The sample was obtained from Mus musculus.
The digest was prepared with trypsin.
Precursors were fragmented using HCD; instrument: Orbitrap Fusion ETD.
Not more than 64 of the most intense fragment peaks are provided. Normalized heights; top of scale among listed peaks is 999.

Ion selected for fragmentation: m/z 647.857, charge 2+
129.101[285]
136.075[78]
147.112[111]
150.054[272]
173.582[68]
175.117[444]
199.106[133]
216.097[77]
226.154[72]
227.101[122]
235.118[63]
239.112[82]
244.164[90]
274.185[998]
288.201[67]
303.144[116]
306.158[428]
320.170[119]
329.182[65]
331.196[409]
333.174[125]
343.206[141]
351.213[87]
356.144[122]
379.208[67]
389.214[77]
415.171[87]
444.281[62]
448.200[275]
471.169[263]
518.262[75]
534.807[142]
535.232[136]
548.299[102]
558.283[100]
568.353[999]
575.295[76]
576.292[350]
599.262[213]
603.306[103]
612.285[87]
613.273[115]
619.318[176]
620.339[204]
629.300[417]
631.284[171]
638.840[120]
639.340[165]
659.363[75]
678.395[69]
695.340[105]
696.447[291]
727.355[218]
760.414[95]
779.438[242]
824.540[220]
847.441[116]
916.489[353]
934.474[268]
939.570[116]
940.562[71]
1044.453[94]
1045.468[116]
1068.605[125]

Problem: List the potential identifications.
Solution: PEEDKKPKPAR
Confidence in the match: 0.99

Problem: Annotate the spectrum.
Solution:
175.12 y1
199.11 a2
227.10 b2
343.21 y3
356.14 b3
471.17 b4
534.81 y9²⁺
568.35 y5
599.26 b5
639.34 precursor-NH3²⁺
696.45 y6
727.36 b6
824.54 y7
939.57 y8
1068.61 y9

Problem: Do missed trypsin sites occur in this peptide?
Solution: 1; cleavage was missed after K5.

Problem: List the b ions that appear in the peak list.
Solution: b2, b3, b4, b5 and b6.